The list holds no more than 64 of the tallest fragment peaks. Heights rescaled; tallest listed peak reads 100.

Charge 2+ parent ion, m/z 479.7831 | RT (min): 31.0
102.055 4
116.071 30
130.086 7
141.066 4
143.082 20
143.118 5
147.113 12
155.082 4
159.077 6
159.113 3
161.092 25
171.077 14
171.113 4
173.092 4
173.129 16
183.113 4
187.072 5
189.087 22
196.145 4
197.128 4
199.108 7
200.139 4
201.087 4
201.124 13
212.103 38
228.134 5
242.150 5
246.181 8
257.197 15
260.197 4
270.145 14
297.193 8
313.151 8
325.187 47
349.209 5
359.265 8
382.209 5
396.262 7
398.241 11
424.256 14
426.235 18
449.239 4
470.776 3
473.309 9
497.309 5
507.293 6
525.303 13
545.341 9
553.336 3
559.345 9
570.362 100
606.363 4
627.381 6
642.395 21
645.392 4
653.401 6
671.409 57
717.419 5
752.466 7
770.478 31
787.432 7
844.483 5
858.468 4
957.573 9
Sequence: STVTPNIVK (99%)
PTMs: none
Molecular formula: C42H75N11O14
Mass error: +2.2 ppm
Bonds covered: 7 of 8
From protein: Tubulin monoglutamylase TTLL4 (TTLL4, Q14679)
Protein positions: 612-620
Taxon: Homo sapiens
Measured neutral mass: 957.552 Da
Stretches of unproven order: S1-T2
Fragment matches:
147.113  y1
246.181  y2
359.265  y3
473.309  y4
570.362  y5
671.409  y6
770.478  y7
189.087  b2
130.086  y1-17
553.336  y5-17
653.401  y6-18
752.466  y7-18
171.077  b2-18
270.145  b3-18
161.092  a2
470.776  precursor-18(2+)
171.113  TP-28 internal
173.129  TV-28 internal
183.113  TV-18 internal
199.108  TP internal
200.139  NI-28 internal
201.124  TV internal
212.103  PN internal
228.134  NI internal
313.151  TPN internal
325.187  PNI internal
424.256  PNIV internal
426.235  TPNI internal

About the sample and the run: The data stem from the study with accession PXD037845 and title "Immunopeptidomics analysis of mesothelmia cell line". Taxon: Homo sapiens. Enzyme field: none; sample not digested. The experiment used Orbitrap Fusion as its mass spectrometer.